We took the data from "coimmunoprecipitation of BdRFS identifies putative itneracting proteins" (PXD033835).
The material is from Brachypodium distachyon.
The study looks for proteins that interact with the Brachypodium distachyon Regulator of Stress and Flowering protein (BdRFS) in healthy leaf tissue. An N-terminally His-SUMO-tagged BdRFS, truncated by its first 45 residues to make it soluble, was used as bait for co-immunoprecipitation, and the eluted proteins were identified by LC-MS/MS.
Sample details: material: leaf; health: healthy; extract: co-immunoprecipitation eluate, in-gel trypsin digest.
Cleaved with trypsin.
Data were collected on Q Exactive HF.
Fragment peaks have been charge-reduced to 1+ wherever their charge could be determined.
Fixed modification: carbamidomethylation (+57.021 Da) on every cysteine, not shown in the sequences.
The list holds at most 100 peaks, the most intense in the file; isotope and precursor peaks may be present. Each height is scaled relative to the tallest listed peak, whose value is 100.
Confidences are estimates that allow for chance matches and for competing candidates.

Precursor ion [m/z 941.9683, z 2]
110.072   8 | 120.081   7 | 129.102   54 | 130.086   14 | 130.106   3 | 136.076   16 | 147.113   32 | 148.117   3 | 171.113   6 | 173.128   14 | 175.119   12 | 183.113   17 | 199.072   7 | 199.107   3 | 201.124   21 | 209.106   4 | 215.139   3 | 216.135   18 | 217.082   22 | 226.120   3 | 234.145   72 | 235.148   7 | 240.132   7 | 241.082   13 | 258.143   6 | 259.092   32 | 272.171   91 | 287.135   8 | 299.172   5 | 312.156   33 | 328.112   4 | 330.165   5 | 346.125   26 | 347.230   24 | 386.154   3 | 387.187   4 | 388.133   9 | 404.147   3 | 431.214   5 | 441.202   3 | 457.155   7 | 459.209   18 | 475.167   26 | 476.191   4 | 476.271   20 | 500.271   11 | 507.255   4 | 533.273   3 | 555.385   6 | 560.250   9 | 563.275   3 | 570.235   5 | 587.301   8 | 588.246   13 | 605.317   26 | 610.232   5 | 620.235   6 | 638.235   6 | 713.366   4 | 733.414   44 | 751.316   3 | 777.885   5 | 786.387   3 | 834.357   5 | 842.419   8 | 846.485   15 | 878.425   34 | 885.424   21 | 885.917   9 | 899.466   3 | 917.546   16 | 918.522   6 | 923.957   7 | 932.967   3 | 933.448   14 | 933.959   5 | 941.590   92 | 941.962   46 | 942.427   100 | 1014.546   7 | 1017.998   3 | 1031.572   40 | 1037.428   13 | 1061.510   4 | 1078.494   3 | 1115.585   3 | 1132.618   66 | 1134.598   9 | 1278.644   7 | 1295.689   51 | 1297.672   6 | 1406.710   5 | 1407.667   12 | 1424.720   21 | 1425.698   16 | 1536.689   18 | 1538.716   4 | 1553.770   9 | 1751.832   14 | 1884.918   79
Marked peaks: 147.113 is y(1) +K | 234.145 is y(2) +S | 347.230 is y(3) +I | 476.271 is y(4) +E | 605.317 is y(5) +E | 733.414 is y(6) +K | 846.485 is y(7) +I | 917.546 is y(8) +A | 1031.572 is y(9) +N | 1132.618 is y(10) +T | 1295.689 is y(11) +Y | 1424.720 is y(12) +E | 1553.770 is y(13) +E | 885.424 is y(15)++ +SE | 201.124 is b(2) +IS | 330.165 is b(3) +E | 459.209 is b(4) +E | 588.246 is b(5) +E | 751.316 is b(6) +Y | 1037.428 is b(9) +TNA | 1278.644 is b(11) +IK | 1407.667 is b(12) +E | 1536.689 is b(13) +E | 129.102 is y(1)-H2O | 130.086 is y(1)-NH3 | 216.135 is y(2)-H2O | 587.301 is y(5)-H2O | 1014.546 is y(9)-NH3 | 1115.585 is y(10)-NH3 | 1406.710 is y(12)-H2O | 1751.832 is y(15)-H2O | 183.113 is b(2)-H2O | 312.156 is b(3)-H2O | 441.202 is b(4)-H2O | 570.235 is b(5)-H2O | 834.357 is b(7)-H2O | 173.128 is a(2) | 431.214 is a(4) | 932.967 is precursor-H2O++ | 933.448 is precursor-NH3++ | 941.962 is precursor++ | 199.072 is internal-SE-H2O | 217.082 is internal-SE | 241.082 is internal-EE-H2O | 258.143 is internal-KE | 259.092 is internal-EE | 287.135 is internal-TNA | 299.172 is internal-NAI | 328.112 is internal-SEE-H2O | 346.125 is internal-SEE | 387.187 is internal-KEE | 388.133 is internal-EEE | 475.167 is internal-SEEE | 500.271 is internal-IKEE | 136.076 is immonium Y | 130.106 is y(1)-H2O isotope | 148.117 is y(1) isotope | 235.148 is y(2) isotope | 885.917 is y(15)++ isotope
Proposed peptides:
  ISEEEYTNAIKEEISK 99%
Mods: none
Monoisotopic mass: 1881.9208 Da
Error: +0.7 ppm
Backbone bonds with an ion: 15 of 15
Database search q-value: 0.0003
Protein: 5-methyltetrahydropteroyltriglutamate--homocysteine S-methyltransferase (LOC100837608, I1IG93)
Residues: 458-473
Order taken from the database: none